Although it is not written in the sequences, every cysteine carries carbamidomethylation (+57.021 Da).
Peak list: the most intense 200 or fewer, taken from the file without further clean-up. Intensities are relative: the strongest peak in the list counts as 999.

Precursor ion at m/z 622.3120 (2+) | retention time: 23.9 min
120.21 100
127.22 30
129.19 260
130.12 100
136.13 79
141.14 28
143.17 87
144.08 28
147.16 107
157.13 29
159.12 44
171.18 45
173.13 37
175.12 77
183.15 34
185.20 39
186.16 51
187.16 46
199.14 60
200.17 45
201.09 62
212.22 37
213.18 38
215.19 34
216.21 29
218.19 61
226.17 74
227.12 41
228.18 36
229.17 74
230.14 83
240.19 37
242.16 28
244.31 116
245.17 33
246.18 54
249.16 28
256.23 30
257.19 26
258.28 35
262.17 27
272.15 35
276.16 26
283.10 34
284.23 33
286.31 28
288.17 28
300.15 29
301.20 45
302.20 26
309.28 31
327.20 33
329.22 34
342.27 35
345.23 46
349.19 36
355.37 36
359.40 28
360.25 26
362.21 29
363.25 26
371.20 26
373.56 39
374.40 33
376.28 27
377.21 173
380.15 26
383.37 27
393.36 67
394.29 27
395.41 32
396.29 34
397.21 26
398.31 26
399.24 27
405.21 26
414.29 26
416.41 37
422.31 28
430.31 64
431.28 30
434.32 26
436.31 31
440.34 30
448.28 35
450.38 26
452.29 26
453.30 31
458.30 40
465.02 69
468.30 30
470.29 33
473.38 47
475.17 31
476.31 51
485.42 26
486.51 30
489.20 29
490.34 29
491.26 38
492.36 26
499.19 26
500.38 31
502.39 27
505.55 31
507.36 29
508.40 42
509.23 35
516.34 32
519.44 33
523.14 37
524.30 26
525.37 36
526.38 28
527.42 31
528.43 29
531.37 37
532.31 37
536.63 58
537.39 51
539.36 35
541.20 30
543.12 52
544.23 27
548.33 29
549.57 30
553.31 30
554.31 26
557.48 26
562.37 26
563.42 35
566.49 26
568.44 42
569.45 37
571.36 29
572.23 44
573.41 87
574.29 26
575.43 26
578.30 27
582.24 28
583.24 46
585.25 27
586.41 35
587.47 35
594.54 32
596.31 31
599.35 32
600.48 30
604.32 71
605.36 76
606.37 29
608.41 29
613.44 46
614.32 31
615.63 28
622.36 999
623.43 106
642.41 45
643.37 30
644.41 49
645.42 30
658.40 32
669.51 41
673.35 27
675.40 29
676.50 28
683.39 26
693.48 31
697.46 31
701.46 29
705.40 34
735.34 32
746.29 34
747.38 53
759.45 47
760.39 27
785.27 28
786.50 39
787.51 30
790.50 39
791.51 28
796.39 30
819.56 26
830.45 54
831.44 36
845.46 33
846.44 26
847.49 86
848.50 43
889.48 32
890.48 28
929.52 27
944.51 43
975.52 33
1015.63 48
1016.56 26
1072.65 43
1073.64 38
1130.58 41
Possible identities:
* IDANADGEITPK: secure, 99%
Elemental formula: C52H86N14O21
Theoretical neutral mass: 1242.6092 Da
Backbone bonds with an ion: 10 of 11
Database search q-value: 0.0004
From protein: JmjC domain-containing protein (A0A913XIE6)
Species: Exaiptasia diaphana
Neutral mass: 1242.609 Da
Stretches of unproven order: G7-E8
Peak annotations:
y1-H2O: 129.19
y2: 244.31
y1: 147.16
b2: 229.17
a2: 201.09
y8: 830.45
y6: 644.41
y10: 1015.63
y7: 759.45
y3: 345.23
precursor-H2O^2+: 613.44
y9: 944.51
y11: 1130.58
y4: 458.30
y8 isotope: 831.44
a3: 272.15
b4-H2O: 396.29
b5-NH3: 468.30
b3: 300.15
y7 isotope: 760.39
y10 isotope: 1016.56
b4: 414.29
b5: 485.42

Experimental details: Organism: Exaiptasia diaphana. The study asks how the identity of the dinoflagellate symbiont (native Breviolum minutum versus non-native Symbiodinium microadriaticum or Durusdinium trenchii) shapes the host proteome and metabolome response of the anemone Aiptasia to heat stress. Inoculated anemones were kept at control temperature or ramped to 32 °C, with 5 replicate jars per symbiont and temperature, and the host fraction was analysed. The sample: material: host tissue fraction (symbionts removed). Enzyme: trypsin. MS/MS on Orbitrap Fusion Lumos, fragmentation by HCD. Fragment masses are of low resolution, good to about 0.5 m/z.